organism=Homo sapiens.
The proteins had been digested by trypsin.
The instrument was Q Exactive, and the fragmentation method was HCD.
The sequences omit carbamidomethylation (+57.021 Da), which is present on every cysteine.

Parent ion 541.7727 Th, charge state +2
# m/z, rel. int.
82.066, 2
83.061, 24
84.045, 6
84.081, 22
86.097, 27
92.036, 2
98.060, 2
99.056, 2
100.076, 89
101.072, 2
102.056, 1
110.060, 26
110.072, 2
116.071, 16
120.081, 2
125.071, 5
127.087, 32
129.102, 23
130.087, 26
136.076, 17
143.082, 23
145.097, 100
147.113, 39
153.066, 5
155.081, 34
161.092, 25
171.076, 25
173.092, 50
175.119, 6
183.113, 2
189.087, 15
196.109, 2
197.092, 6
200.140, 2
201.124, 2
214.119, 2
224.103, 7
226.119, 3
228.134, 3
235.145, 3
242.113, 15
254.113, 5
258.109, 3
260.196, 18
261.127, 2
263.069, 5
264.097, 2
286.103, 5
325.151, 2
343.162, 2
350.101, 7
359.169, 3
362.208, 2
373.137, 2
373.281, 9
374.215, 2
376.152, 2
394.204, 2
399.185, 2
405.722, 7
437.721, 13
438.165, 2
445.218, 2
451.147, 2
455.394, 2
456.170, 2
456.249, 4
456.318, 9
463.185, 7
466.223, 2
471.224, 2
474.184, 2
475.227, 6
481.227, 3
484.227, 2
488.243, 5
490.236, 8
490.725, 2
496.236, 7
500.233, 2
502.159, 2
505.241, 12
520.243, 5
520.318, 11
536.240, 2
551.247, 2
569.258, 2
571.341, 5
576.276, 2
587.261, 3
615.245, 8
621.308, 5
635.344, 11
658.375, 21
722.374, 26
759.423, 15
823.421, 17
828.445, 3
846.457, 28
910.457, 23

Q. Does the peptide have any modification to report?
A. Yes, the peptide bears oxidation on M7.

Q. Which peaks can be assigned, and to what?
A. imm K-NH3 = 84.081, imm L/I = 86.097, y1-H2O+ = 129.102, y1-NH3+ = 130.087, a2+ = 145.097, y1+ = 147.113, b2-H2O+ = 155.081, b2+ = 173.092, b3-H2O+ = 242.113, y2+ = 260.196, b4-H2O+ = 343.162, internal-SDM(+15.99) = 350.101, y3+ = 373.281, internal-DM(+15.99)L = 376.152, internal-TSDM(+15.99) = 451.147, y4-CH4SO+ = 456.318, internal-SDM(+15.99)L = 463.185, y4+ = 520.318, y5-CH4SO+ = 571.341, y5+ = 635.344, y6-CH4SO+ = 658.375, y6+ = 722.374, y7-CH4SO+ = 759.423, y7+ = 823.421, y8-CH4SO+ = 846.457, y8+ = 910.457

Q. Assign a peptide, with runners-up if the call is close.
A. ATSTSDM(+15.99)LLK - confident

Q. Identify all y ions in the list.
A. y1, y2, y3, y4, y5, y6, y7 and y8.

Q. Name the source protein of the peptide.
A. Pre-mRNA-splicing factor RBM22 (RBM22, Q9NW64), residues 140 to 149.

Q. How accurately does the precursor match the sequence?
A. We calculate m/z 541.7735, so the error is -1.5 ppm.